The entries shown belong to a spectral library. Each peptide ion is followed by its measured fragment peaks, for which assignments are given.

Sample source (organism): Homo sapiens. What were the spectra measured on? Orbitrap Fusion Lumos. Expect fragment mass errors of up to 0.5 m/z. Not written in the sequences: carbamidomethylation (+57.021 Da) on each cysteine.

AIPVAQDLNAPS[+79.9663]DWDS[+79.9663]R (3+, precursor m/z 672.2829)
120.2 21
129.0 19
136.1 38
152.1 15
157.0 59 a2 or y1-H2O
169.1 33
185.1 26 b2
197.2 26
244.1 24 y2-H3PO4
268.2 15
298.3 18
313.0 15
315.2 16
330.2 17
342.2 16 y2
359.2 21 y3-H3PO4
369.5 15
396.3 24
413.5 22
414.2 17
422.4 16
428.3 15
459.3 36
460.3 75
462.7 100
470.3 15
472.3 15
498.3 20 y8-H3PO4++
511.5 90
524.3 15
525.3 17
526.3 18
539.9 33
542.3 15
543.5 21
545.2 28 y4-H3PO4
547.2 16 y8++
556.3 25
559.2 15
573.3 16
574.3 40
598.6 16
606.8 21
613.2 18
614.4 19
623.4 43
624.4 28
627.5 17
628.4 17
636.3 18
644.4 23
654.3 88
655.4 33
663.5 20
721.3 26
738.5 28
757.4 34
809.5 37
826.4 61
827.3 18
855.4 16
867.1 17
924.4 64 y7-H3PO4
925.3 15
Reliability: 99%